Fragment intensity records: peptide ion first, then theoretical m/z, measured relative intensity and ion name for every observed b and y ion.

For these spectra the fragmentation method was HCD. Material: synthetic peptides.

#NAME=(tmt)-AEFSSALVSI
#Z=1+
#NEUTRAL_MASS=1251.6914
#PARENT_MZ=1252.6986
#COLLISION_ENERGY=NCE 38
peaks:
219.134 <20> <y2>
301.207 <350> <b1>
430.250 <859> <b2>
577.318 <400> <b3>
664.350 <440> <b4>
751.382 <859> <b5>
822.419 <999> <b6>
935.504 <470> <b7>
1034.572 <100> <b8>
1121.604 <20> <b9>
$$$$

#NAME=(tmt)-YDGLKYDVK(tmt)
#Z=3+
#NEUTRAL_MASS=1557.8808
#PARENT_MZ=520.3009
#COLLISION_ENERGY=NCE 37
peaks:
376.276 <909> <y1>
393.234 <90> <b1>
441.268 <110> <y5^2+>
475.344 <989> <y2>
485.266 <220> <b6^2+>
508.260 <400> <b2>
542.779 <150> <b7^2+>
565.282 <799> <b3>
590.371 <999> <y3>
678.366 <939> <b4>
753.434 <749> <y4>
806.461 <210> <b5>
881.529 <50> <y5>
1084.551 <20> <b7>
$$$$

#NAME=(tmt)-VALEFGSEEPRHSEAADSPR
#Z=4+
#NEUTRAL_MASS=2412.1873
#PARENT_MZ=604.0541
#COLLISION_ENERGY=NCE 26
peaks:
175.119 <10> <y1>
272.172 <10> <y2>
308.656 <10> <y6^2+>
329.239 <20> <b1>
359.204 <170> <y3>
400.276 <150> <b2>
408.202 <50> <y11^3+>
416.693 <40> <y8^2+>
451.216 <50> <y12^3+>
474.231 <90> <y4>
494.231 <50> <y13^3+>
513.360 <360> <b3>
523.241 <140> <y14^3+>
527.946 <20> <b12^3+>
542.249 <240> <y15^3+>
545.268 <120> <y5>
556.956 <60> <b13^3+>
591.271 <559> <y16^3+>
599.970 <200> <b14^3+>
611.800 <549> <y11^2+>
616.305 <180> <y6>
623.650 <150> <b15^3+>
634.286 <60> <y17^3+>
642.402 <999> <b4>
647.329 <60> <b16^3+>
676.321 <190> <y12^2+>
685.671 <110> <b17^3+>
722.885 <20> <b11^2+>
740.842 <220> <y13^2+>
745.348 <30> <y7>
784.358 <250> <y14^2+>
789.471 <90> <b5>
791.415 <60> <b12^2+>
812.869 <629> <y15^2+>
832.380 <20> <y8>
834.931 <10> <b13^2+>
846.492 <70> <b6>
886.403 <210> <y16^2+>
933.524 <30> <b7>
950.925 <20> <y17^2+>
1062.567 <20> <b8>
1191.609 <10> <b9>
$$$$

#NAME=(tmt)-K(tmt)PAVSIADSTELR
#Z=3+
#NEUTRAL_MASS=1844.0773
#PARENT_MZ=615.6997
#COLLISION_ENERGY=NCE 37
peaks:
175.119 <619> <y1>
288.203 <999> <y2>
294.218 <599> <b1^2+>
342.744 <80> <b2^2+>
378.263 <689> <b3^2+>
417.246 <40> <y3>
427.797 <529> <b4^2+>
471.313 <909> <b5^2+>
518.293 <40> <y4>
527.855 <360> <b6^2+>
563.373 <250> <b7^2+>
587.428 <320> <b1>
605.325 <729> <y5>
620.887 <679> <b8^2+>
629.836 <10> <y12^2+>
664.403 <180> <b9^2+>
714.927 <70> <b10^2+>
720.352 <160> <y6>
755.518 <50> <b3>
779.448 <120> <b11^2+>
791.389 <300> <y7>
835.990 <40> <b12^2+>
854.586 <40> <b4>
904.473 <100> <y8>
941.618 <50> <b5>
991.505 <260> <y9>
1054.703 <10> <b6>
1090.574 <80> <y10>
1161.611 <40> <y11>
1258.664 <420> <y12>
$$$$

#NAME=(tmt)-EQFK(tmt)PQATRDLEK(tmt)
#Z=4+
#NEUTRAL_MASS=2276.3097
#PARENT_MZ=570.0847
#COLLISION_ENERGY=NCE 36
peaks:
359.213 <154> <b1>
376.276 <410> <y1>
487.271 <128> <b2>
496.302 <999> <b4^2+>
505.318 <359> <y2>
515.636 <128> <b9^3+>
531.311 <51> <y7^2+>
548.666 <77> <y10^3+>
553.979 <359> <b10^3+>
597.689 <128> <y11^3+>
608.858 <205> <b6^2+>
618.402 <282> <y3>
634.340 <77> <b3>
634.688 <128> <b12^3+>
640.375 <282> <y12^3+>
643.867 <461> <y9^2+>
644.377 <435> <b7^2+>
694.901 <102> <b8^2+>
733.429 <230> <y4>
830.465 <26> <b10^2+>
1286.727 <26> <y9>
$$$$